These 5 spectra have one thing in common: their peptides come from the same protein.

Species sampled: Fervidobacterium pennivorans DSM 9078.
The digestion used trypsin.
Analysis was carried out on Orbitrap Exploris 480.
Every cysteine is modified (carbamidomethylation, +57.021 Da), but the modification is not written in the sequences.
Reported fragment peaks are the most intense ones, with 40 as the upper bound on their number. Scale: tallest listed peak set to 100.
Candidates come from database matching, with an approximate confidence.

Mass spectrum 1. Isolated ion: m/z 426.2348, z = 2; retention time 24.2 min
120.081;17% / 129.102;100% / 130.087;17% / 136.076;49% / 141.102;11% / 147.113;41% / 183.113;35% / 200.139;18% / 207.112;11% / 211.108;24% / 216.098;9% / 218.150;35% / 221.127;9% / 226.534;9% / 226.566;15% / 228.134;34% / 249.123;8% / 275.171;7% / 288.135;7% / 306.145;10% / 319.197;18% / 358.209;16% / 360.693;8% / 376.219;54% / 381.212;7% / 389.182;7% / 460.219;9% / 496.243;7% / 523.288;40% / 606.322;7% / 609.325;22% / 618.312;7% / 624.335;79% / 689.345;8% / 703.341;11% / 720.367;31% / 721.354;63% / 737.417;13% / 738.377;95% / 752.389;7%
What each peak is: 147.11 y1 +K; 218.15 y2 +A; 319.20 y3 +T; 376.22 y4 +G; 523.29 y5 +F; 624.34 y6 +T; 738.38 y7 +N; 228.13 b2 +IN; 129.10 y1-H2O; 130.09 y1-NH3; 358.21 y4-H2O; 606.32 y6-H2O; 720.37 y7-H2O; 721.35 y7-NH3; 211.11 b2-NH3; 200.14 a2; 216.10 internal NT; 221.13 internal TF-CO; 249.12 internal TF; 288.14 internal TFG-H2O; 306.15 internal TFG; 120.08 Imm-F
Potential peptides:
  INTFGTAK (prob. 99%)

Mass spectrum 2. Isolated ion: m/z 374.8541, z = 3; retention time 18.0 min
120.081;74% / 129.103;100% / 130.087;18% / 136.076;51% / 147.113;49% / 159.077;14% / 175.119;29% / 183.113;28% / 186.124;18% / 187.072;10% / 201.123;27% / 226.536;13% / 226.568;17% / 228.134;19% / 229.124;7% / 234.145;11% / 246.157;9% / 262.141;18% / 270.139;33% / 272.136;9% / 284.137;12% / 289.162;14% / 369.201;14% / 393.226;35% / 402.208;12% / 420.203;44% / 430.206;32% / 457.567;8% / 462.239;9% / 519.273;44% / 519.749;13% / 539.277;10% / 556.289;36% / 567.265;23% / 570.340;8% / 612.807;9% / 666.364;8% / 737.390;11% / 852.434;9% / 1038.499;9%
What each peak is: 175.12 y1 +R; 246.16 y2 +A; 393.23 y3 +F; 556.29 y4 +Y; 272.14 b2 +DR; 430.21 b4 +SA; 567.27 b5 +H; 284.14 b5^2+; 402.21 a4; 120.08 Imm-F; 136.08 Imm-Y
Potential peptides:
  DRSAHYFAR (prob. 99%)

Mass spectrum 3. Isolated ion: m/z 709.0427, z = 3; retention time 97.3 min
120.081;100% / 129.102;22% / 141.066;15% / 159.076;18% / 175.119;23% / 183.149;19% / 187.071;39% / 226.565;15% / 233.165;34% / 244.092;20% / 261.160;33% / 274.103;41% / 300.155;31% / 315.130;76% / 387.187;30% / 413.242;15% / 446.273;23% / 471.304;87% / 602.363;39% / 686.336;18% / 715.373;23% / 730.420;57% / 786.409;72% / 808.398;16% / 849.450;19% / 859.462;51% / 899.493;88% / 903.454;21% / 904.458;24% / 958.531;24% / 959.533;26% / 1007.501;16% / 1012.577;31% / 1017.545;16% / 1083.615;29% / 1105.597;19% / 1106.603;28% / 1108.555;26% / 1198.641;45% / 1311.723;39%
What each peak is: 175.12 y1 +R; 471.30 y4 +PKA; 715.37 y6 +ED; 786.41 y7 +A; 899.49 y8 +I; 1012.58 y9 +I; 1083.62 y10 +A; 1198.64 y11 +D; 1311.72 y12 +L; 849.45 y16^2+; 187.07 b2 +AD; 315.13 b3 +Q; 159.08 a2; 244.09 internal DQ; 274.10 internal SDA; 300.16 internal DAI; 387.19 internal ISDA; 413.24 internal DAIL
Potential peptides:
  ADQISDAILDAIIAEDPKAR (prob. 99%)

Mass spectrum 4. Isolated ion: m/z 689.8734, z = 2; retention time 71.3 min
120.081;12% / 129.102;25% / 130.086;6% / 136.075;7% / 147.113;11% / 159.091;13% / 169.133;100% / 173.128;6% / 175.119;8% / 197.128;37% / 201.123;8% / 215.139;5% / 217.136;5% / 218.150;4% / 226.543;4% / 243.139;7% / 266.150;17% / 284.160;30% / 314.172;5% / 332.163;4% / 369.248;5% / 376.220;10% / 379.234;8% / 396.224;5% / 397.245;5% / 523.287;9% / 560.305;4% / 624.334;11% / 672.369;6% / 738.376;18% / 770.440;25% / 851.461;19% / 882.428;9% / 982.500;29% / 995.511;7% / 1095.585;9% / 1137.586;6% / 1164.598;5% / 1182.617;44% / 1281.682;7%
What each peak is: 147.11 y1 +K; 218.15 y2 +A; 376.22 y4 +GT; 523.29 y5 +F; 624.33 y6 +T; 738.38 y7 +N; 851.46 y8 +I; 982.50 y9 +M; 1095.59 y10 +I; 1182.62 y11 +S; 1281.68 y12 +V; 197.13 b2 +PV; 284.16 b3 +S; 397.25 b4 +I; 129.10 y1-H2O; 130.09 y1-NH3; 201.12 y2-NH3; 1164.60 y11-H2O; 266.15 b3-H2O; 379.23 b4-H2O; 169.13 a2; 369.25 a4; 332.16 internal SIM; 120.08 Imm-F
Potential peptides:
  PVSIMINTFGTAK (prob. 99%)

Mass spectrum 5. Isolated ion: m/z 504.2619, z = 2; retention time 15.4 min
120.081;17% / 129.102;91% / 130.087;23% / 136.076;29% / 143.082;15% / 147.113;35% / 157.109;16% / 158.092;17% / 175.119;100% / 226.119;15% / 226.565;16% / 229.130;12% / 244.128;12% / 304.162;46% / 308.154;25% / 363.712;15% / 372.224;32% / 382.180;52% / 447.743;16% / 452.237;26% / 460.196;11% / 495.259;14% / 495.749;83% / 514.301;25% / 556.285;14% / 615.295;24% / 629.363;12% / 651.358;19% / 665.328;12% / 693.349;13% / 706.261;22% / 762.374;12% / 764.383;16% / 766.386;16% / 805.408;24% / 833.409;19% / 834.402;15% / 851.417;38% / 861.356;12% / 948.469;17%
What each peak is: 175.12 y1 +R; 556.29 y4 +YFA; 693.35 y5 +H; 764.38 y6 +A; 851.42 y7 +S; 452.24 b4; 615.30 b5 +Y; 308.15 b5^2+; 762.37 b6 +F; 833.41 b7 +A; 157.11 y1-H2O; 158.09 y1-NH3; 229.13 y2-NH3; 834.40 y7-NH3; 805.41 a7; 495.26 p-H2O^2+; 495.75 p-NH3^2+; 120.08 Imm-F; 136.08 Imm-Y
Potential peptides:
  RSAHYFAR (prob. 99%)

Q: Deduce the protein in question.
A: S-adenosylmethionine synthase (metK, H9UAG0).

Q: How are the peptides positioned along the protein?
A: ADQISDAILDAIIAEDPKAR (19-38), DRSAHYFAR (283-291), RSAHYFAR (284-291), PVSIMINTFGTAK (319-331), INTFGTAK (324-331).

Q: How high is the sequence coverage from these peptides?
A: 42/396 residues (11%).